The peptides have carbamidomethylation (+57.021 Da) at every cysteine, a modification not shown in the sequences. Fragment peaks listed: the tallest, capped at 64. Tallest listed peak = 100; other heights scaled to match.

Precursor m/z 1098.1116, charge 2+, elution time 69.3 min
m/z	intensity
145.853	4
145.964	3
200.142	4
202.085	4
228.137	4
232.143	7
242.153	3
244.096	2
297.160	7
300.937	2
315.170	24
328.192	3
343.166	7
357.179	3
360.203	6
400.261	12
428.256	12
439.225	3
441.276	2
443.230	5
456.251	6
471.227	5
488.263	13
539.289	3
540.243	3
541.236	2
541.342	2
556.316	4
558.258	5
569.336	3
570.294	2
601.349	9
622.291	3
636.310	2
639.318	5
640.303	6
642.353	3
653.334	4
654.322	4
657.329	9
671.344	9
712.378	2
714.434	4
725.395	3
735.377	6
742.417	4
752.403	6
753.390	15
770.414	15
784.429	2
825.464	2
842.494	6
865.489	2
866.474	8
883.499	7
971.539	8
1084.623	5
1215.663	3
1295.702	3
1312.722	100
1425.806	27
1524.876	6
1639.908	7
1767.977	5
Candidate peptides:
#1 ISNIQDVLPMLEQIIQQGR, probability 0.99
Theoretical neutral mass: 2194.1780 Da
Order taken from the database: I1-N3, G18-R19
Peak annotations:
145.853	4	unknown
145.964	3	unknown
200.142	4	internal NI-CO
202.085	4	internal SN
228.137	4	internal NI
232.143	7	y2
242.153	3	internal IQ
244.096	2	internal QD
297.160	7	b3-H2O
300.937	2	unknown
315.170	24	b3
328.192	3	internal DVL
343.166	7	internal QDV
357.179	3	internal IQD
360.203	6	y3
400.261	12	a4
428.256	12	b4
439.225	3	unknown
441.276	2	unknown
443.230	5	internal SNIQ
456.251	6	internal IQDV
471.227	5	internal NIQD
488.263	13	y4
539.289	3	b5-NH3
540.243	3	unknown
541.236	2	unknown
541.342	2	unknown
556.316	4	b5
558.258	5	unknown
569.336	3	unknown
570.294	2	unknown
601.349	9	y5
622.291	3	unknown
636.310	2	unknown
639.318	5	unknown
640.303	6	unknown
642.353	3	unknown
653.334	4	b6-H2O
654.322	4	b6-NH3
657.329	9	unknown
671.344	9	b6
712.378	2	internal PMLEQI
714.434	4	y6
725.395	3	unknown
735.377	6	unknown
742.417	4	a7
752.403	6	b7-H2O
753.390	15	b7-NH3
770.414	15	b7
784.429	2	unknown
825.464	2	y7-NH3
842.494	6	y7
865.489	2	b8-H2O
866.474	8	b8-NH3
883.499	7	b8
971.539	8	y8
1084.623	5	y9
1215.663	3	y10
1295.702	3	y11-NH3
1312.722	100	y11
1425.806	27	y12
1524.876	6	y13
1639.908	7	y14
1767.977	5	y15

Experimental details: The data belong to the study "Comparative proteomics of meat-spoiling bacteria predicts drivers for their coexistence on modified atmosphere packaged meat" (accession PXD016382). Sample details: material: bacterial cells; medium: meat simulation medium; time: exponential growth phase. The protein sample was treated with trypsin for digestion. Mass spectrometer Q Exactive HF-X, fragmentation HCD.